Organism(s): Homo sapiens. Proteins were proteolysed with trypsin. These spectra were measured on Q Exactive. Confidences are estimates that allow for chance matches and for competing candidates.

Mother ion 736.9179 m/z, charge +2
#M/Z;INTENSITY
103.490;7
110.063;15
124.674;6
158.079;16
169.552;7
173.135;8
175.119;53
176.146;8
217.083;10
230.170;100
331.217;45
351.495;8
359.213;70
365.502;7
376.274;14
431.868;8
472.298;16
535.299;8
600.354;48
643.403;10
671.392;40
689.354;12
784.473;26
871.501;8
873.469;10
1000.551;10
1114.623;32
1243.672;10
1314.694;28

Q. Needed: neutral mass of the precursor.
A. Result 1471.821 Da; calc: (m/z − 1.00728) × 2.

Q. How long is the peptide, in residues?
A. Number of residues: 11.

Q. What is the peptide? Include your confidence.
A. (+229.16)-ELQALSEQLGR
P(correct): 0.99

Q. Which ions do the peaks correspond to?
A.
175.119: y1
689.354: y6
873.469: y8
1114.623: y10
359.213: b1
472.298: b2
600.354: b3
671.392: b4
784.473: b5
871.501: b6
1000.551: b7
331.217: a1
217.083: internal SE
230.170: intact tag

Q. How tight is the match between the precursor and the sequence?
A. Taking 736.9171 as the calculated m/z, the error equals +1.0 ppm.

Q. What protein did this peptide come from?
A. Ran-binding protein 10 (RANBP10, Q6VN20), residues 517 to 527.

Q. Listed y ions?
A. y1, y6, y8 and y10.

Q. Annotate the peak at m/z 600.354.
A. At m/z 600.354: b3, corresponding to the first 3 residues (ELQ), charge 1+.